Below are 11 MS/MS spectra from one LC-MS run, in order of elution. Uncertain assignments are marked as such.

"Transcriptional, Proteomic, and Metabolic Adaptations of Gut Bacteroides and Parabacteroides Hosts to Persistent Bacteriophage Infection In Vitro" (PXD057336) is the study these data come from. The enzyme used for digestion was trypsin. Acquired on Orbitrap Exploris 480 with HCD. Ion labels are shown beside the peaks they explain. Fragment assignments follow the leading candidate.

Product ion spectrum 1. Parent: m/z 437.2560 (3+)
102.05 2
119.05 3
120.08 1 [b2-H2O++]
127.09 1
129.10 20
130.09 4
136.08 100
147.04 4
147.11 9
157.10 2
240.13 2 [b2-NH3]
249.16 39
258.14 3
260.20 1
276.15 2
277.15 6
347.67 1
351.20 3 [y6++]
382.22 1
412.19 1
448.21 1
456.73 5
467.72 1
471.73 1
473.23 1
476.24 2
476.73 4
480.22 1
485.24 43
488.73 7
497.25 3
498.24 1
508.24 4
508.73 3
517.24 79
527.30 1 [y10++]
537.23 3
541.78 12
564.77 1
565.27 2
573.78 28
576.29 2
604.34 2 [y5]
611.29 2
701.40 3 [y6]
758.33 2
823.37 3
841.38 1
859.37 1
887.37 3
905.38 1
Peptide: KQPLAAPSDVKR
ID confidence: uncertain, 60%
Precursor neutral mass: 1308.746 Da

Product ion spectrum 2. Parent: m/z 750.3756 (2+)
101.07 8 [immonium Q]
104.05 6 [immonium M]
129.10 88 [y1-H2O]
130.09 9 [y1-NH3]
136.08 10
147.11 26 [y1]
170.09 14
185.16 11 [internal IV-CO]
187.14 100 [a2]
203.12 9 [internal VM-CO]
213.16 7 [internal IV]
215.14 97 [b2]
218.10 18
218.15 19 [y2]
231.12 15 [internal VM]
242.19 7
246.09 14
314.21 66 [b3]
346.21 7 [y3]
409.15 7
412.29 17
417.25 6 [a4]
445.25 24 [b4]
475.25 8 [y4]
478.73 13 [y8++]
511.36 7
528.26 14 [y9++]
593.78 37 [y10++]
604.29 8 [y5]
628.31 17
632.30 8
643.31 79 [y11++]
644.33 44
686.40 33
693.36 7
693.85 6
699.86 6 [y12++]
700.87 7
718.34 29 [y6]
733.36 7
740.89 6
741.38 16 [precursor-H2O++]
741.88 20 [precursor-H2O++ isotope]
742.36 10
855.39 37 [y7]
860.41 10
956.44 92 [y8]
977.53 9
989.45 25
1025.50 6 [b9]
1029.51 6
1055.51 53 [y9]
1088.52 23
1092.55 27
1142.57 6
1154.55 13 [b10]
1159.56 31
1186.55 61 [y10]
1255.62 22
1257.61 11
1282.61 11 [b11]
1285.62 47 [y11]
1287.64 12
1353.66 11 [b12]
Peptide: TIVMVTHNEEQAK
ID confidence: probable, 90%
Mass error: -5.6 ppm | Precursor neutral mass: 1498.737 Da | Stretches of unproven order: none

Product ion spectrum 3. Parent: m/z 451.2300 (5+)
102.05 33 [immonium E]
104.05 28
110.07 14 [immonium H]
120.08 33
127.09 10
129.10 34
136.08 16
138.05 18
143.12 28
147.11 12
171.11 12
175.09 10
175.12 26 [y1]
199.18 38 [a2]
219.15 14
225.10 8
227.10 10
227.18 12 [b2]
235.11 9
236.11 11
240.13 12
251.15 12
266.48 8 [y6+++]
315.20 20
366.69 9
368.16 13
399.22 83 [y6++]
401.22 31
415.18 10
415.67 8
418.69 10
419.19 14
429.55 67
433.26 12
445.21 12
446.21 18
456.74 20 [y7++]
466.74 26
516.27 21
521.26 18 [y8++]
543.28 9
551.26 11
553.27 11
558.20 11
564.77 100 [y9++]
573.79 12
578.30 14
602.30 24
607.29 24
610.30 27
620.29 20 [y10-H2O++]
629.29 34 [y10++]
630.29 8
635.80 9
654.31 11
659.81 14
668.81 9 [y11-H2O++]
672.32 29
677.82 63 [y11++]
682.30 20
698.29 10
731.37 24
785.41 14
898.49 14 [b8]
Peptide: IIEKIDADPESEDVRHTER
ID confidence: probable, 90%
Mass error: +2.5 ppm | Protein match: Vitamin B12-dependent ribonucleotide reductase (DWX27_15670, A0A3E4KYZ8) | Precursor neutral mass: 2251.114 Da | Stretches of unproven order: E3-D8, V14-E18

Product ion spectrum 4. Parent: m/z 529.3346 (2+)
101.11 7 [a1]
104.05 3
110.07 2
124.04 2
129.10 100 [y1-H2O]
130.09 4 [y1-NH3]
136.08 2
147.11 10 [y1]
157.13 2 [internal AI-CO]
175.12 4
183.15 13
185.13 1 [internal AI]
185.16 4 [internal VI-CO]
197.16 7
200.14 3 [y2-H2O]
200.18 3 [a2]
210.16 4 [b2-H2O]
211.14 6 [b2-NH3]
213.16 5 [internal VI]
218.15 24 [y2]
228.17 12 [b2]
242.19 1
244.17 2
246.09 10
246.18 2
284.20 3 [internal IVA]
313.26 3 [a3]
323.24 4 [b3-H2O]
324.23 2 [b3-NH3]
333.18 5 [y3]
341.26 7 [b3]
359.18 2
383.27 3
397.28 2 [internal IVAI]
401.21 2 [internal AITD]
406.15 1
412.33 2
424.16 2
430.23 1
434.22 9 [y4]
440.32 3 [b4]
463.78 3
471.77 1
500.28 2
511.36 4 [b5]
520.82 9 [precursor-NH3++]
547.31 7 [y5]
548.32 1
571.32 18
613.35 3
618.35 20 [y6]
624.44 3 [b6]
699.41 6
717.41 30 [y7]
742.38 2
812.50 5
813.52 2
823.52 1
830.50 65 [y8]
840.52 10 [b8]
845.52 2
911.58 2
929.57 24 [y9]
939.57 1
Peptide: KVIVAITDAK
ID confidence: secure, 99%
Mass error: +0.3 ppm | Protein match: Glucose-6-phosphate isomerase (pgi, A0A6N2VQ30) | Precursor neutral mass: 1056.655 Da | Stretches of unproven order: none

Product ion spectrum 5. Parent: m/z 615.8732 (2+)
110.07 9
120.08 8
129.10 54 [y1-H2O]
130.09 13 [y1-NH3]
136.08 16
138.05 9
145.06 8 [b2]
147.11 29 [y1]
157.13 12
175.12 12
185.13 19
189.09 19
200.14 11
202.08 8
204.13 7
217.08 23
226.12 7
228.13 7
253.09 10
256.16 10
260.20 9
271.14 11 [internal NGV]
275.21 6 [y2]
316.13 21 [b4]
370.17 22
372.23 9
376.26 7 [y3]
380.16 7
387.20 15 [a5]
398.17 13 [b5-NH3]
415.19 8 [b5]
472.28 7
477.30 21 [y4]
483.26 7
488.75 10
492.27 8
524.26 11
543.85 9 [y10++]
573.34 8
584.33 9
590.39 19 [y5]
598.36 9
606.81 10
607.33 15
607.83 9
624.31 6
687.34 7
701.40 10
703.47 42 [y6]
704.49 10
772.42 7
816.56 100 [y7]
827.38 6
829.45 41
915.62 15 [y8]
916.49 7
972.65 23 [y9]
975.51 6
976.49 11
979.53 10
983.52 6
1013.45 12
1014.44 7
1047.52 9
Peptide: GSNGVILITTKK
ID confidence: probable, 95%
Mass error: -2.0 ppm | Precursor neutral mass: 1229.732 Da | Stretches of unproven order: G1-S2
Another precursor seems to contribute: LAAM(+15.99)GAQNAQLK (2+, m/z 616.33): b2 185.13, b3 256.16, y2 260.20, y5 573.34, y6 701.40, y8 829.45, y9 976.49, y10 1047.52

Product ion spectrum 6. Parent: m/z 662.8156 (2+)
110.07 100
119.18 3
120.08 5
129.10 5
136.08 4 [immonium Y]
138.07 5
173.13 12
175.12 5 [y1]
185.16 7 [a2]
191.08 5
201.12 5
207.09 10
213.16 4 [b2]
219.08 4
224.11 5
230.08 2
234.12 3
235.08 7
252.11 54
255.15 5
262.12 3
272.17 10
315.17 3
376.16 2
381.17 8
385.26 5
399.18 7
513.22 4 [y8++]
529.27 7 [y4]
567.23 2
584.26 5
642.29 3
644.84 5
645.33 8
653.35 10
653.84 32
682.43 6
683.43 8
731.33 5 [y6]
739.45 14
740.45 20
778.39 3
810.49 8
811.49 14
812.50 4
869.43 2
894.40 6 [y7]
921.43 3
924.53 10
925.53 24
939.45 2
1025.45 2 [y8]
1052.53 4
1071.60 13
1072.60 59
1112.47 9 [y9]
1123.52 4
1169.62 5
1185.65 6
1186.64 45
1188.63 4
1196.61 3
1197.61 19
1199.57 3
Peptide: VLSMYSDPEQR
ID confidence: probable, 90%
Mass error: +2.8 ppm | Precursor neutral mass: 1323.617 Da | Stretches of unproven order: V1-L2, S6-D7, P8-Q10
Another precursor seems to contribute: HNFNAGPSILPR (2+, m/z 661.85): b2 252.11, y2 272.17, y3 385.26, b3 399.18, b5 584.26, y6 682.43, y7 739.45, y8 810.49, y9 924.53, y10 1071.60

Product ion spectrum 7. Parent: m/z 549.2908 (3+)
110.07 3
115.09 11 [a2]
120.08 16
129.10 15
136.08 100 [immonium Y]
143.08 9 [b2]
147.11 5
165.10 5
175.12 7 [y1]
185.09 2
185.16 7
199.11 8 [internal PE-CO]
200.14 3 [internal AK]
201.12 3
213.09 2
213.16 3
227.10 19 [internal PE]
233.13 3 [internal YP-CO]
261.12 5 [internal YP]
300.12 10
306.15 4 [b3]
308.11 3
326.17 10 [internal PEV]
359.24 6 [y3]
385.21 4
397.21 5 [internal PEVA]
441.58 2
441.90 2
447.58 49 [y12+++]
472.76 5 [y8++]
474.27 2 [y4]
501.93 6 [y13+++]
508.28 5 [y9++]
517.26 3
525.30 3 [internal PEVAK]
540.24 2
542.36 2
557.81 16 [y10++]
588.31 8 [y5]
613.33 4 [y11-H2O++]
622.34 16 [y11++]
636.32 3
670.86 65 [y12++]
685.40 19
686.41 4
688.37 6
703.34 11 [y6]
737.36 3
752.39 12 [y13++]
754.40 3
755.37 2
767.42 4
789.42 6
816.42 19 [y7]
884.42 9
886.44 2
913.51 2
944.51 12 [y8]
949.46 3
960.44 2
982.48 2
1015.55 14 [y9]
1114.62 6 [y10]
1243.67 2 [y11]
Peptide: AAYPEVAKLDNDALR
ID confidence: secure, 99%
Mass error: +2.1 ppm | Protein match: Protein translocase subunit SecA (secA, A0A6N2WLR3) | Precursor neutral mass: 1644.851 Da | Stretches of unproven order: A13-L14

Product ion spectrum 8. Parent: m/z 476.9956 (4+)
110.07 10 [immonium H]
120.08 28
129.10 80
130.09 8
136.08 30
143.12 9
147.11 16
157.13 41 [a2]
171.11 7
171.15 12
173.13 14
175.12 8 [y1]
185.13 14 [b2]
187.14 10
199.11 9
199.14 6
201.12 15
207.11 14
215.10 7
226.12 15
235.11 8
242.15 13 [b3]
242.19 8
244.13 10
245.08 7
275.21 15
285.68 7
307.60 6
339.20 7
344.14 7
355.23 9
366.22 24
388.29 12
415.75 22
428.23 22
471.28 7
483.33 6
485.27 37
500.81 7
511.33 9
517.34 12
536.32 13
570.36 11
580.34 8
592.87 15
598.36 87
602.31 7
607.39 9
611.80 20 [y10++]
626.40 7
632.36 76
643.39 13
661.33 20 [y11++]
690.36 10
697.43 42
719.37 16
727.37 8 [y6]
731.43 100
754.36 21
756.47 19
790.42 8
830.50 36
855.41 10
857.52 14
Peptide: AIGDNLVC(+57.02)VHVNHGLMR
ID confidence: probable, 90%
Mass error: +1.3 ppm | Precursor neutral mass: 1903.953 Da | Stretches of unproven order: A1-I2, D4-L6, C8-V11, N12-M16
Another precursor seems to contribute: DKLAGIVVDELKK (3+, m/z 476.62): y1 147.11, b2 244.13, y2 275.21, y3 388.29, b5 485.27, y4 517.34, b6 598.36, y5 632.36, b7 697.43, y6 731.43, y7 830.50

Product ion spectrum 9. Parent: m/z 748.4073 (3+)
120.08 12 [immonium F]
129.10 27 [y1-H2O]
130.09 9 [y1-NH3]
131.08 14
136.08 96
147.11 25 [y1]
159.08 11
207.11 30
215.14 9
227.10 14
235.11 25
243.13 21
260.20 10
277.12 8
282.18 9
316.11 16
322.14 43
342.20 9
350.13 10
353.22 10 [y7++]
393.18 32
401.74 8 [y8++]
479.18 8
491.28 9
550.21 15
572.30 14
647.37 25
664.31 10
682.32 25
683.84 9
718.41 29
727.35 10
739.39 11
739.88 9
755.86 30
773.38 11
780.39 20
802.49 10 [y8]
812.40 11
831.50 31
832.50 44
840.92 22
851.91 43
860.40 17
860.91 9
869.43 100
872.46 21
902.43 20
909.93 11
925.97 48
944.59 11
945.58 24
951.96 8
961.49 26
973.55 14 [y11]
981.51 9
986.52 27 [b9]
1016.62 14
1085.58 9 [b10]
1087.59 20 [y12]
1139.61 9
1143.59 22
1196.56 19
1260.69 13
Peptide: KAIELSTENVANGGGPFGAVIAK
ID confidence: probable, 90%
Mass error: +1.9 ppm | Precursor neutral mass: 2242.200 Da | Stretches of unproven order: K1-N9, F17-A22
Another precursor seems to contribute: AYDEAILAGVSGVTK (2+, m/z 747.40): b2 235.11, b3 350.13, b4 479.18, y5 491.28, b5 550.21, y7 647.37, y8 718.41, y9 831.50

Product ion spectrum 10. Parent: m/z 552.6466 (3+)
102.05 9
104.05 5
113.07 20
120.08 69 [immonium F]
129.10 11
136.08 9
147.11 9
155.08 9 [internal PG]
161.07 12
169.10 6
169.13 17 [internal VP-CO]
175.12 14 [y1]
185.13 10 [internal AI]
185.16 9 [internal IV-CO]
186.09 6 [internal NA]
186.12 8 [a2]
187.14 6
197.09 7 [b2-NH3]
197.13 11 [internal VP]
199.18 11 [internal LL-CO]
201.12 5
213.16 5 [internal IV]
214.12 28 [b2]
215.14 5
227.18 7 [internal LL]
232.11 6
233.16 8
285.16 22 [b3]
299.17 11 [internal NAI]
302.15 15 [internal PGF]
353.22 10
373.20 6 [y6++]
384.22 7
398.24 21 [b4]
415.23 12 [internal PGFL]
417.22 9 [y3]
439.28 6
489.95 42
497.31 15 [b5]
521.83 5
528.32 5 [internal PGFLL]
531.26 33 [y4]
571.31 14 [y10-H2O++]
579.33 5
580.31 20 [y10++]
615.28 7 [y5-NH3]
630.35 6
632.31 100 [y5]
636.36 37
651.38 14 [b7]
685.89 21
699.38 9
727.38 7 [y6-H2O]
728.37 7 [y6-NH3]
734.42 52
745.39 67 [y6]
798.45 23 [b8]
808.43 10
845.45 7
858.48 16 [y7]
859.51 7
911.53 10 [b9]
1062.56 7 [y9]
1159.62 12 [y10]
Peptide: VNAIVPGFLLTNQNR
ID confidence: secure, 99%
Mass error: +1.5 ppm | Precursor neutral mass: 1654.918 Da | Stretches of unproven order: V1-N2, Q13-N14

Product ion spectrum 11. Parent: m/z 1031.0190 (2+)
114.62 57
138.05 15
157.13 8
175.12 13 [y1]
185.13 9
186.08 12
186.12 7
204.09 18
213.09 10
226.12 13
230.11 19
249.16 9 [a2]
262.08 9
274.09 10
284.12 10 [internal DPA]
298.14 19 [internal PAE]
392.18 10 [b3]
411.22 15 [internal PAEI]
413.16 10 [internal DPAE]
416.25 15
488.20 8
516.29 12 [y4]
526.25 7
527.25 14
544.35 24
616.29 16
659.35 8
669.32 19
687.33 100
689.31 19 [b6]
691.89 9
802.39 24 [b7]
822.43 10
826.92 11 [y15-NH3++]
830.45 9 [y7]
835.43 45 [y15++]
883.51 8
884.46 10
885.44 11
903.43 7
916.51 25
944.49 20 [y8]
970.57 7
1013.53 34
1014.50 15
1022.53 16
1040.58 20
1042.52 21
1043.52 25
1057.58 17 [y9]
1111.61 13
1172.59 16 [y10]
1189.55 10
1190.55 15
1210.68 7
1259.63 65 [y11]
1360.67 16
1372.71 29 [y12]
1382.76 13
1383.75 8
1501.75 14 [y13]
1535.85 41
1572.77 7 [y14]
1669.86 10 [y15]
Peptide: LYDPAEISDLNNSINNLR
ID confidence: secure, 99%
Mass error: +2.9 ppm | Precursor neutral mass: 2060.023 Da | Stretches of unproven order: L1-D3, N12-I14, N15-L17